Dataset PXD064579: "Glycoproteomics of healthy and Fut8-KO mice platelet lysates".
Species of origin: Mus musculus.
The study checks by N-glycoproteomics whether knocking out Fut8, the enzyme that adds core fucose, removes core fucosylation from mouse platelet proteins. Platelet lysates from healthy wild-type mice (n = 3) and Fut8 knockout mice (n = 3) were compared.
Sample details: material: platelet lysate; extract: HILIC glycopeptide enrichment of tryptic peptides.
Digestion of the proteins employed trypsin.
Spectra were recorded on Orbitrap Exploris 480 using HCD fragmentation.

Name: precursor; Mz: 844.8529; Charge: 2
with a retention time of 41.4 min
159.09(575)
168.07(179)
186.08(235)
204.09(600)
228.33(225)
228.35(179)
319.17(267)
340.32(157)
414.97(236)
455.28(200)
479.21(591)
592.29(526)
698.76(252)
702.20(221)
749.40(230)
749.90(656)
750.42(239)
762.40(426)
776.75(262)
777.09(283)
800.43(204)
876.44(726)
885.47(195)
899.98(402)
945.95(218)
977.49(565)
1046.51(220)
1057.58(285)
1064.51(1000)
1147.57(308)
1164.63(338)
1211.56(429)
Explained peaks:
319.17 → y3
479.21 → y4
592.29 → y5
762.40 → y7
876.44 → y8
977.49 → y9
1064.51 → y10
1211.56 → y11
1046.51 → y10-H2O
Peptide call: TDTC(+57.02)M(+15.99)STNGLLC(+57.02)SGR
Conf.: 99%
Competing matches: none found
Formula: C63H109N21O27S3
Monoisotopic mass: 1687.6964 Da
Error: -3.0 ppm
Intensity explained: 42%
Bonds covered: 8 of 14
Order not fixed by the main ion series: T1-C4, G9-L10, S13-R15